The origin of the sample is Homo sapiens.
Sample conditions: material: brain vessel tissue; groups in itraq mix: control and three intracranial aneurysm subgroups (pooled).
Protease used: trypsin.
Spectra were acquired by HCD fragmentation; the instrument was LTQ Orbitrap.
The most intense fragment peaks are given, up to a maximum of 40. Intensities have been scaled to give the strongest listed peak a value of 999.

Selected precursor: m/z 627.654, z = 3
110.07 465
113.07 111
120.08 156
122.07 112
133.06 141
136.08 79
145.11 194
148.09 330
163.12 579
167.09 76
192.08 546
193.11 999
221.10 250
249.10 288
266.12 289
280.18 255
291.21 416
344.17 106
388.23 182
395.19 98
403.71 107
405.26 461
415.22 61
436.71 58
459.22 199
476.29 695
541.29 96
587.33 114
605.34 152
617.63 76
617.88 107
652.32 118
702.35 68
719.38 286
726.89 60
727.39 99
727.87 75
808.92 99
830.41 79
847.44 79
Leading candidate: [+144.1021]-AH[+57.0215]YGGFTVQNEANK[+144.1021] 0.70 / something unlisted 0.30
Precursor neutral mass: 1879.940 Da
Ion assignments: immonium H 110.07 | immonium F 120.08 | immonium Y 136.08 | intact tag 145.11 | y1+ 291.21 | b5++ 344.17 | y2-NH3+ 388.23 | y2+ 405.26 | y6-H2O++ 415.22 | b7-H2O++ 459.22 | y3+ 476.29 | y4-H2O+ 587.33 | y4+ 605.34 | y5-NH3+ 702.35 | y5+ 719.38 | y6-NH3+ 830.41 | y6+ 847.44